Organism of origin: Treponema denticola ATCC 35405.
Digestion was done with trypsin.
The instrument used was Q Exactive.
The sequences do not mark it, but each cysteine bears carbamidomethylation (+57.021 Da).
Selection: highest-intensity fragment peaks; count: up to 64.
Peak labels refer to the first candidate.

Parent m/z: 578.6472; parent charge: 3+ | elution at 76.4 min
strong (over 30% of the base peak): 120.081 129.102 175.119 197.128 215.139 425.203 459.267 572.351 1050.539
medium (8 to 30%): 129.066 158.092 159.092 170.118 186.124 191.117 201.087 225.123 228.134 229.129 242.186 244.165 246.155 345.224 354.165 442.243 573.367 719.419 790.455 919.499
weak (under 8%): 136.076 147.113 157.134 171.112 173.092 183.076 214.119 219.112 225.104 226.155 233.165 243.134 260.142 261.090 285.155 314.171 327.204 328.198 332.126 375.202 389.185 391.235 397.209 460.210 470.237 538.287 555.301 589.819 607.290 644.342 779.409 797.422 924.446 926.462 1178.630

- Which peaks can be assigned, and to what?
  y1 +R (175.119); y2 +A (246.155); y3 +V (345.224); y4 +N (459.267); y5 +L (572.351); y6 +F (719.419); y7 +A (790.455); y8 +E (919.499); y9 +M (1050.539); y10 +K (1178.630); y10(2+) (589.819); b2 +EI (243.134); y1-NH3 (158.092); y2-NH3 (229.129); y3-NH3 (328.198); y4-NH3 (442.243); b2-H2O (225.123); b3-H2O (354.165); b4-H2O (425.203); b5-H2O (538.287); b7-H2O (797.422); b8-H2O (926.462); a2 (215.139); internal VA (171.112); internal EA-CO (173.092); internal EA-H2O (183.076); internal NV-CO (186.124); internal AF-CO (191.117); internal EA (201.087); internal NV (214.119); internal AF (219.112); internal LN (228.134); internal LK (242.186); internal KM (260.142); internal ME (261.090); internal NVA (285.155); internal IEA (314.171); internal LNV (327.204); internal MEA (332.126); internal FLN (375.202); internal KME (389.185); imm. F (120.081)

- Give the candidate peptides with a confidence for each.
  EIEALKMEAFLNVAR (very strong, 99%)